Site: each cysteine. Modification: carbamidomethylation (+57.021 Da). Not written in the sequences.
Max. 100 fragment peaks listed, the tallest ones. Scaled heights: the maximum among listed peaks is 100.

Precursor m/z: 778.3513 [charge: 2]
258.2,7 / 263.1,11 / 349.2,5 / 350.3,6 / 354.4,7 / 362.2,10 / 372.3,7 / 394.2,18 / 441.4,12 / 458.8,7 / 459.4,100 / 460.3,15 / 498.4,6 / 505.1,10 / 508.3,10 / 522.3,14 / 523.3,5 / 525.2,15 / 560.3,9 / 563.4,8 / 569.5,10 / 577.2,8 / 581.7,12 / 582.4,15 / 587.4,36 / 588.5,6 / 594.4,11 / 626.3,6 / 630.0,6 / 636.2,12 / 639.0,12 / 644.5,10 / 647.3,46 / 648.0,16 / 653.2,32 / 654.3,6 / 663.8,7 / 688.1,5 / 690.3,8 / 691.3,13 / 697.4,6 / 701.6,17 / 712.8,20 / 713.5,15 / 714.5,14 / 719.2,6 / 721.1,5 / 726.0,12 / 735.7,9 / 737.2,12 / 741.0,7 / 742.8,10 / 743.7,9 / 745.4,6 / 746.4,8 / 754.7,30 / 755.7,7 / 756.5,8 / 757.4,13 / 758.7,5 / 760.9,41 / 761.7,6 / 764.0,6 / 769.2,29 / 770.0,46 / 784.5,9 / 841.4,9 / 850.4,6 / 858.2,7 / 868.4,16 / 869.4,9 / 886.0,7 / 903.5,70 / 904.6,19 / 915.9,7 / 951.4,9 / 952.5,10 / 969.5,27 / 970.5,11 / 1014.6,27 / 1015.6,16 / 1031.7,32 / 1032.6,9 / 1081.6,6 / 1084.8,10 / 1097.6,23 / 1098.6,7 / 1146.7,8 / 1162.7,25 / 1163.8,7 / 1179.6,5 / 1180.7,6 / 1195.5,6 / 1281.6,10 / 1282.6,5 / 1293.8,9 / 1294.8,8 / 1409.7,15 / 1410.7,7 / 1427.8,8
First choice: MMMMQMGQKPSQK
Reliability: 99%
Mods: none | Calculated monoisotopic mass: 1554.6849 Da | Explained intensity: 54% | Backbone bonds with an ion: 12 of 12 | Source protein: UPF0154 protein SAV1343 (SAV1343, P67290) | Species: Staphylococcus aureus | Observed mass: 1554.688 Da | Residues the ladder does not order: none
Peak assignments: 258.2 [y2-NH3] | 263.1 [b2] | 362.2 [y3] | 394.2 [b3] | 441.4 [y4-H2O] | 459.4 [y4] | 460.3 [y4 isotope] | 525.2 [b4] | 587.4 [y5] | 588.5 [y5 isotope] | 636.2 [b5-NH3] | 647.3 [y11^2+] | 653.2 [b5] | 654.3 [b5 isotope] | 697.4 [y6-H2O] | 712.8 [y12^2+] | 769.2 [precursor-H2O^2+] | 784.5 [b6] | 841.4 [b7] | 903.5 [y8] | 904.6 [y8 isotope] | 951.4 [b8-H2O] | 952.5 [b8-NH3] | 969.5 [b8] | 970.5 [b8 isotope] | 1014.6 [y9-NH3] | 1015.6 [y9-NH3 isotope] | 1031.7 [y9] | 1032.6 [y9 isotope] | 1097.6 [b9] | 1098.6 [b9 isotope] | 1162.7 [y10] | 1163.8 [y10 isotope] | 1281.6 [b11] | 1282.6 [b11 isotope] | 1293.8 [y11] | 1294.8 [y11 isotope] | 1409.7 [b12] | 1410.7 [b12 isotope]

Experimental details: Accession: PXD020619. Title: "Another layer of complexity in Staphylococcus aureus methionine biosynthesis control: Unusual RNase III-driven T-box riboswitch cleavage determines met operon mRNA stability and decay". The sample material stems from Staphylococcus aureus subsp. aureus str. Newman. Conditions of this sample: strain: Newman; material: cells; medium: chemically defined medium without methionine; treatment: methionine addition after methionine deprivation; dose: 10 mM methionine; time: 240 min after methionine addition; method: Orbitrap Elite, label-free. Proteins were cut into peptides with trypsin. Fragmentation used: CID. Fragment masses are of low resolution, good to about 0.5 m/z.